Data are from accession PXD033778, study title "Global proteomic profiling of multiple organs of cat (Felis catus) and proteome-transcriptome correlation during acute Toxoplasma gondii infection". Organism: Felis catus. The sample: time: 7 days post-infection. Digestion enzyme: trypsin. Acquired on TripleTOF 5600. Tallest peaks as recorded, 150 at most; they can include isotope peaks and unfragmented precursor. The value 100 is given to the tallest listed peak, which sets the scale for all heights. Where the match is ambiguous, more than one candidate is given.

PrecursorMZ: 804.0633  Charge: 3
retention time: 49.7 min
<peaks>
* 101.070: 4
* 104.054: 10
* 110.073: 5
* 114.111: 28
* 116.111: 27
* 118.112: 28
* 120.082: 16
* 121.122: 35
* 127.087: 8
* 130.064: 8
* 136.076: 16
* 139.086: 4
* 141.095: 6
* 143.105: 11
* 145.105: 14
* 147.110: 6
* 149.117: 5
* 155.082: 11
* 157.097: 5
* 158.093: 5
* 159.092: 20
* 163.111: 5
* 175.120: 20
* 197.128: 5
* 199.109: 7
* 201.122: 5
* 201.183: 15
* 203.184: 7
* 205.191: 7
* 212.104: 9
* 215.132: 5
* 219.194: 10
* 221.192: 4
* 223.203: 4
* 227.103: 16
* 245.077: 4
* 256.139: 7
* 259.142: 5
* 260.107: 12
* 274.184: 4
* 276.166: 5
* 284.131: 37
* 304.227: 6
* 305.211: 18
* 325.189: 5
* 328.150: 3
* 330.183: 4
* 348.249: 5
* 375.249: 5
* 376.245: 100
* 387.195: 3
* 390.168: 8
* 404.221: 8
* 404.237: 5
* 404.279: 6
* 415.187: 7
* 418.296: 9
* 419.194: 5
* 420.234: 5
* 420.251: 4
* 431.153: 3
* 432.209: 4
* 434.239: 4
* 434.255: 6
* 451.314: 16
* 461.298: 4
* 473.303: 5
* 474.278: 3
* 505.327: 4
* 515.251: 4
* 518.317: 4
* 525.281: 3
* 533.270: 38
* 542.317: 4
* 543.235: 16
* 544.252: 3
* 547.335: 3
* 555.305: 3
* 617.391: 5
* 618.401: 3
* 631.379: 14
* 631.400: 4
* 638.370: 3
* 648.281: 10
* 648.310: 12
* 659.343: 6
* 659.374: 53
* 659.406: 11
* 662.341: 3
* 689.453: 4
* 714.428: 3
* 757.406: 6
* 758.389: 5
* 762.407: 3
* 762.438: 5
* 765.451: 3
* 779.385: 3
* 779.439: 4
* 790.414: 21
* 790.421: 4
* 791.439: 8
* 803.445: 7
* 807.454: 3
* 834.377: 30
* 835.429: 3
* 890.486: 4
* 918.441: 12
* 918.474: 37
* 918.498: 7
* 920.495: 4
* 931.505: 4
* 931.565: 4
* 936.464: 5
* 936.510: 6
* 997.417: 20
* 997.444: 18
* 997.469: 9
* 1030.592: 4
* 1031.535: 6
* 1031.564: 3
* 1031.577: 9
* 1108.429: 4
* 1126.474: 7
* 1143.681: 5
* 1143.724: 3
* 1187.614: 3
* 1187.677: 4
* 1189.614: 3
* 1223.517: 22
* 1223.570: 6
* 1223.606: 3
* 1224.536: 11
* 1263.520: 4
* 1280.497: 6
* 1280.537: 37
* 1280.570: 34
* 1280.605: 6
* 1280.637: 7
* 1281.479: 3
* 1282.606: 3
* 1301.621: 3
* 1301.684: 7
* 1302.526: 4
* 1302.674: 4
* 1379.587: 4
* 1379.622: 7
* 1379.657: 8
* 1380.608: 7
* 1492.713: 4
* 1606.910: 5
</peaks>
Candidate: [+304.2054]-APWMQLVGPEYWDEQTR (confident, 99%)
PTMs: an iTRAQ 8-plex tag on the N-terminus | Calculated mass: 2409.1730 Da | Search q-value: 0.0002 | Protein: MHC class I antigen alpha chain (FLA-I, A0A6F8X203) | Protein positions: 18-34 | Taxon: Felis catus | Order not fixed by the main ion series: W12-D13
Fragment annotation:
| m/z | ion |
|---|---|
| 175.120 | y1 |
| 276.166 | y2 |
| 404.221 | y3 |
| 533.270 | y4 |
| 834.377 | y6 |
| 997.444 | y7 |
| 1126.474 | y8 |
| 1223.517 | y9 |
| 1280.570 | y10 |
| 1379.622 | y11 |
| 1492.713 | y12 |
| 376.245 | b1 |
| 473.303 | b2 |
| 659.374 | b3 |
| 790.414 | b4 |
| 918.474 | b5 |
| 1031.577 | b6 |
| 1187.677 | b8 |
| 158.093 | y1-17 |
| 259.142 | y2-17 |
| 387.195 | y3-17 |
| 515.251 | y4-18 |
| 1263.520 | y10-17 |
| 348.249 | a1 |
| 631.379 | a3 |
| 890.486 | a5 |
| 127.087 | int GP-28 |
| 155.082 | int GP |
| 157.097 | int VG |
| 199.109 | int PE-28 |
| 227.103 | int PE |
| 245.077 | int DE |
| 260.107 | int MQ |
| 390.168 | int PEY |
| 431.153 | int WDE |
| 543.235 | int PWMQ |
| 101.070 | imm Q |
| 104.054 | imm M |
| 136.076 | imm Y |
| 159.092 | imm W |
| 305.211 | intact tag |
| 114.111 | tag reporter |
| 116.111 | tag reporter |
| 118.112 | tag reporter |
| 121.122 | tag reporter |